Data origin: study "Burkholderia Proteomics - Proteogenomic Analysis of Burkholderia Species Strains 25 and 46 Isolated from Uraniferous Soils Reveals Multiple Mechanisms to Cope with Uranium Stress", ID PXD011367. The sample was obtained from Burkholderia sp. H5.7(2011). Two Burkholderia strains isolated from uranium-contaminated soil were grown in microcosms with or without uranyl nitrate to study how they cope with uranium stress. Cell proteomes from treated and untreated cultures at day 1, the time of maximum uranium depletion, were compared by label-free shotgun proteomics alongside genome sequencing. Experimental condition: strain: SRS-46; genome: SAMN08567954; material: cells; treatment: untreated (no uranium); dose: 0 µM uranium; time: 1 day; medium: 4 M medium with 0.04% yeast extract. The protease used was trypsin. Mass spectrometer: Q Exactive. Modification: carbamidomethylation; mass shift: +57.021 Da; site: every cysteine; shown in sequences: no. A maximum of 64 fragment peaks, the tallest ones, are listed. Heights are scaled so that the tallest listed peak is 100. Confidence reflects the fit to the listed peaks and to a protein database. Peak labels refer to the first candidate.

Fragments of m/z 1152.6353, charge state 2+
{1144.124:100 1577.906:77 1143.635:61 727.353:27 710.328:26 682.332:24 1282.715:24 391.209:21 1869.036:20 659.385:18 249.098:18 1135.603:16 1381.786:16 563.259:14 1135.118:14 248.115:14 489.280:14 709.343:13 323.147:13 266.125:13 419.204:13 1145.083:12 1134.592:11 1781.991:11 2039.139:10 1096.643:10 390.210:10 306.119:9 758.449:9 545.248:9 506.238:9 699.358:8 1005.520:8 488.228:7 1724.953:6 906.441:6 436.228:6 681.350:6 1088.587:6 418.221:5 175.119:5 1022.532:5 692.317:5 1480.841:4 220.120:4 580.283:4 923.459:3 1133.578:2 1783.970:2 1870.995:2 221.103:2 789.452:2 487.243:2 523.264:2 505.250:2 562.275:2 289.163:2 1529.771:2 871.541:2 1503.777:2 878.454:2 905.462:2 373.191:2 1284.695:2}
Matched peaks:
175.12,y1 +R
289.16,y2 +N
390.21,y3 +T
489.28,y4 +V
659.39,y6 +GI
758.45,y7 +V
871.54,y8 +L
1096.64,y10 +PQ
1282.72,y12 +EG
1381.79,y13 +V
1480.84,y14 +V
1577.91,y15 +P
789.45,y15^2
1724.95,y16 +F
1781.99,y17 +G
1869.04,y18 +S
2039.14,y20 +GI
1088.59,y21^2 +H
266.13,b2 +QH
323.15,b3 +G
436.23,b4 +I
523.26,b5 +S
580.28,b6 +G
727.35,b7 +F
923.46,b9 +PV
1022.53,b10 +V
248.12,b2-H2O
249.10,b2-NH3
306.12,b3-NH3
418.22,b4-H2O
419.20,b4-NH3
505.25,b5-H2O
506.24,b5-NH3
562.28,b6-H2O
563.26,b6-NH3
709.34,b7-H2O
710.33,b7-NH3
905.46,b9-H2O
906.44,b9-NH3
1005.52,b10-NH3
1133.58,b11-H2O
1529.77,b15-NH3
699.36,a7
1143.64,prec-H2O^2
1144.12,prec-NH3^2
Candidate sequences: {"QHGISGFPVVEGPQLVGIVTNR": "high, 99%"}
Matched intensity: 81%
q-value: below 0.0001
Residues whose order the peaks leave open: E11-G12, P13-Q14, G17-I18